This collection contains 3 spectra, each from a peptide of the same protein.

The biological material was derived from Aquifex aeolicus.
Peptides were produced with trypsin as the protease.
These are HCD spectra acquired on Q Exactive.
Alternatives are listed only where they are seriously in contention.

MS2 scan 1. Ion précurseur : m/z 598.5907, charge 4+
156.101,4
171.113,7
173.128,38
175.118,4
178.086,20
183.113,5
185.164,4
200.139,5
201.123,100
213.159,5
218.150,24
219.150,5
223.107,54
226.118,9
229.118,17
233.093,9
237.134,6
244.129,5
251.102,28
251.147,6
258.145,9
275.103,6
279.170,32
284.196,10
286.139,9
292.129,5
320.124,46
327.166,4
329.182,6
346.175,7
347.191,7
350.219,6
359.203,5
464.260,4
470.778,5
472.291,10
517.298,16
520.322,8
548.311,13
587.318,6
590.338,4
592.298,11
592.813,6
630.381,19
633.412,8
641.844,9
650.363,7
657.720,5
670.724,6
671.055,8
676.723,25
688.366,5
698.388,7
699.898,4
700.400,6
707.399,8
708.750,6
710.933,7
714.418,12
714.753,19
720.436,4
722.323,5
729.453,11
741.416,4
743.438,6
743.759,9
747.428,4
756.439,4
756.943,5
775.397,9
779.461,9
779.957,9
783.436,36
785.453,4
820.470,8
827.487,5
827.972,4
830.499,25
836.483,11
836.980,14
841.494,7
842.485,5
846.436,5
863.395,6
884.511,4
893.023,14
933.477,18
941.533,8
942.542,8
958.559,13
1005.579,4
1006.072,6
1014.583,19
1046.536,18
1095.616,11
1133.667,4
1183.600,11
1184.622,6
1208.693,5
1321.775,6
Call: YSLGSVLNHVLLHQTVIGLEAK
Probability: 99%
Assigned peaks: {"int(LG)": 171.113, "int(VL-CO)": 185.164, "y2-H2O": 200.139, "y2-NH3": 201.123, "int(VL)": 213.159, "y2": 218.150, "a2": 223.107, "int(GSV-H2O)": 226.118, "b2-H2O": 233.093, "int(HV)": 237.134, "int(GSV)": 244.129, "b2": 251.102, "int(SLG)": 258.145, "int(IGL)": 284.196, "y3-H2O": 329.182, "b3-H2O": 346.175, "y3": 347.191, "int(HVL)": 350.219, "int(VLNH)": 464.260, "y9-H2O++": 470.778, "y5": 517.298, "y10++": 548.311, "y6": 630.381, "y18+++": 657.720, "y19+++": 676.723, "y13++": 710.933, "y20+++": 714.418, "y20+++ 13C": 714.753, "y7": 729.453, "y21+++": 743.438, "y14++": 779.461, "y14++ 13C": 779.957, "y15-H2O++": 827.487, "y15-NH3++": 827.972, "y8": 830.499, "y15++": 836.483, "y15++ 13C": 836.980, "y16-NH3++": 884.511, "y16++": 893.023, "y9-NH3": 941.533, "y17++": 942.542, "y9": 958.559, "y19-H2O++": 1005.579, "y19-NH3++": 1006.072, "y19++": 1014.583, "y10": 1095.616, "y11": 1208.693, "y12": 1321.775}
Likely interfering peptide: DIGLIVHLSASTDLSPR [z=3] - y1 175.118, b2 229.118, b3 286.139, y3 359.203, y4 472.291, y5 587.318, y6 688.366, y7 775.397, y8 846.436, y11 1183.600

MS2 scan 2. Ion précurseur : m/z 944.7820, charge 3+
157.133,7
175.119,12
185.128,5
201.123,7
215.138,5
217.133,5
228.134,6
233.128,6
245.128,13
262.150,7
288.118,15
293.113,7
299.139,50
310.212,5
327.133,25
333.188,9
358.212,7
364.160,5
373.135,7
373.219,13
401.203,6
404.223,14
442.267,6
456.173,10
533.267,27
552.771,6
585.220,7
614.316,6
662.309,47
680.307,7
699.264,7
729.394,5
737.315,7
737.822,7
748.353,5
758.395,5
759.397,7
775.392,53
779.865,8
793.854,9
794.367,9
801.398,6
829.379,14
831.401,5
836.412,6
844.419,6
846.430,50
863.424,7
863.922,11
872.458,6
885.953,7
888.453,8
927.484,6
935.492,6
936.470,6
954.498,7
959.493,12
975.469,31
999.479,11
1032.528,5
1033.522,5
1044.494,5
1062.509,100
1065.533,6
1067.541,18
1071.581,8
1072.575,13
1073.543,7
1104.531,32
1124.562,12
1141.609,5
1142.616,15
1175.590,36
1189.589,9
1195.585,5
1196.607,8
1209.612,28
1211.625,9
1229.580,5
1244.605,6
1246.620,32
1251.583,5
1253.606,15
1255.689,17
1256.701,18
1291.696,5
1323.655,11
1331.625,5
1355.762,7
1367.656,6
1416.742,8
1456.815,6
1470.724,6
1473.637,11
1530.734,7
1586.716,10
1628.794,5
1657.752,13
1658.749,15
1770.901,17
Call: YYEENPEHPGSLGIAISEAIEEAASR
Probability: 99%
Assigned peaks: {"int(IA-CO)": 157.133, "y1": 175.119, "int(IA)": 185.128, "int(SL)": 201.123, "y2-NH3": 245.128, "y2": 262.150, "int(SEA)": 288.118, "int(YE)": 293.113, "a2": 299.139, "b2": 327.133, "y3": 333.188, "int(PEH)": 364.160, "int(EEN)": 373.135, "int(AISE)": 401.203, "y4": 404.223, "b3": 456.173, "y5": 533.267, "b4": 585.220, "y6": 662.309, "b5": 699.264, "b13++": 737.315, "b13++ 13C": 737.822, "y7": 775.392, "b14++": 793.854, "b15++": 829.379, "y8": 846.430, "y18++": 885.953, "y19++": 954.498, "y9": 975.469, "y10-H2O": 1044.494, "y10": 1062.509, "y21++": 1067.541, "y22++": 1124.562, "y11": 1175.590, "y12-NH3": 1229.580, "y24-H2O++": 1244.605, "y12": 1246.620, "y24++": 1253.606, "y14": 1416.742, "b13": 1473.637, "b14": 1586.716, "b15": 1657.752, "b15 13C": 1658.749, "y18": 1770.901}
Likely interfering peptide: ITLVDDGSMEEGFSTFPYDAEGVPTR [z=3] - b2 215.138, y3 373.219, b8 801.398, y8 844.419, y10 1104.531

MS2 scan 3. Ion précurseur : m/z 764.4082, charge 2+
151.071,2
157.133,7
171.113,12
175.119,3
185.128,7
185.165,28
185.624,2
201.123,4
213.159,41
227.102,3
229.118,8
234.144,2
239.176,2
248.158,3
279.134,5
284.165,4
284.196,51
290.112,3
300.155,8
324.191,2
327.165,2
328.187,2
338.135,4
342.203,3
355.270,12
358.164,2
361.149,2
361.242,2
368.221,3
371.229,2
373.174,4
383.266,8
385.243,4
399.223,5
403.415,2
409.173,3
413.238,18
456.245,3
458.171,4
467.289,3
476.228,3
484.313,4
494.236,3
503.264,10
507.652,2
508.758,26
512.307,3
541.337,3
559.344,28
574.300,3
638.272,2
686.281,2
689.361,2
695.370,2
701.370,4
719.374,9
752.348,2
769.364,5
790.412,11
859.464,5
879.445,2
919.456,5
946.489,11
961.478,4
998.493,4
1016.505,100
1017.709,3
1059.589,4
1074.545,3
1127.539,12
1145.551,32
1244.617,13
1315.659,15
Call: VLAVEPEAC(+57.02)PTLTK
Probability: 99%
Assigned peaks: {"int(LA-CO)": 157.133, "int(AV)": 171.113, "int(LA)": 185.128, "a2": 185.165, "int(VE-CO)": 201.123, "b2": 213.159, "int(EP)": 227.102, "int(VE)": 229.118, "y2": 248.158, "b3": 284.196, "int(AVE)": 300.155, "a4": 355.270, "y3": 361.242, "b4": 383.266, "int(LAVE)": 413.238, "int(PEAC(+57.02))": 458.171, "a5": 484.313, "y9++": 508.758, "b5": 512.307, "y5-H2O": 541.337, "y5": 559.344, "y6-H2O": 701.370, "y6": 719.374, "y7": 790.412, "y8": 919.456, "y9-H2O": 998.493, "y9": 1016.505, "y10-H2O": 1127.539, "y10": 1145.551, "y11": 1244.617, "y12": 1315.659}

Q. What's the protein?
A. Tryptophan synthase beta chain 2 (trpB2, O67409).

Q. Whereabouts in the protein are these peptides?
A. YYEENPEHPGSLGIAISEAIEEAASR (193-218), YSLGSVLNHVLLHQTVIGLEAK (223-244), VLAVEPEACPTLTK (290-303).

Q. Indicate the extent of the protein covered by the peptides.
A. The peptides cover 62 of the 434 residues, i.e. 14%.